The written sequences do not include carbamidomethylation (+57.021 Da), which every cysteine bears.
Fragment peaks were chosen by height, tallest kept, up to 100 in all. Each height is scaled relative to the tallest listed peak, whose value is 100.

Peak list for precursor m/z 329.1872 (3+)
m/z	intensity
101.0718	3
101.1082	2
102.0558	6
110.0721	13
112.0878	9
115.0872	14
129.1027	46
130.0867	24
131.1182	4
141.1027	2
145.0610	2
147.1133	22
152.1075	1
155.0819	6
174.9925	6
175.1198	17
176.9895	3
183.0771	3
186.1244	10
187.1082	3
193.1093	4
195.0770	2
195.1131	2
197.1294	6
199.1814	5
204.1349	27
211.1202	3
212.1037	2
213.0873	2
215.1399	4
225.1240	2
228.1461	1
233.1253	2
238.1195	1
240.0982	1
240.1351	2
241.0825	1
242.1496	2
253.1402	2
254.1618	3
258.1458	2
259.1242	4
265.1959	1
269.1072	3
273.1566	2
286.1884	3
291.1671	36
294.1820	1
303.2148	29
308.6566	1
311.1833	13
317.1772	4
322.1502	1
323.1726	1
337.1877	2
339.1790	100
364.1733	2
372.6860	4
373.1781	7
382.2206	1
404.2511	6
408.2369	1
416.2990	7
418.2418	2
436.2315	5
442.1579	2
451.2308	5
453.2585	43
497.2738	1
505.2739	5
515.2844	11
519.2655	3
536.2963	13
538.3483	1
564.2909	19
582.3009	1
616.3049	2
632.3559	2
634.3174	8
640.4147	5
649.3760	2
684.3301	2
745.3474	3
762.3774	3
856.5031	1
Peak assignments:
  147.11 y1 +K
  204.13 y2 +G
  291.17 y3 +S
  404.25 y4 +L
  856.50 y8
  582.30 b5
  129.10 y1-H2O
  130.09 y1-NH3
  186.12 y2-H2O
  187.11 y2-NH3
  273.16 y3-H2O
  515.28 y5-NH3
  258.15 y5-NH3^2
  183.08 b2-H2O
  339.18 b3-H2O
  436.23 b4-H2O
  564.29 b5-H2O
  102.06 a1
  145.06 int. SG
  228.15 int. AR
  242.15 int. QL
  254.16 int. RP
  382.22 int. RPQ
  453.26 int. ARPQ
  101.07 Q immonium
  101.11 K immonium
  112.09 R-NH3 immonium
Best hit: EARPQLSGK
Estimated probability: 99%
Modifications: none; Explained intensity: 61%; Bonds covered: 5 of 8; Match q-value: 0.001; Protein: OmpA-like domain-containing protein (HMPREF9195_00885, A0AA87NSX2); Protein positions: 401-409; Observed mass: 984.540 Da; Order not shown by the fragments: A2-Q5
Further peaks fit a co-eluting peptide: LLQESDKR, 3+, precursor 330.19. Ions: y1 175.12, y2 303.21, y3 418.24, y4 505.27, y5 634.32, y6 762.38

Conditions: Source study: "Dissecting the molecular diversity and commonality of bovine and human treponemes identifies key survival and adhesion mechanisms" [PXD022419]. Recorded for this sample: material: cell pellet. Digested with trypsin. Note that the instrument was Q Exactive.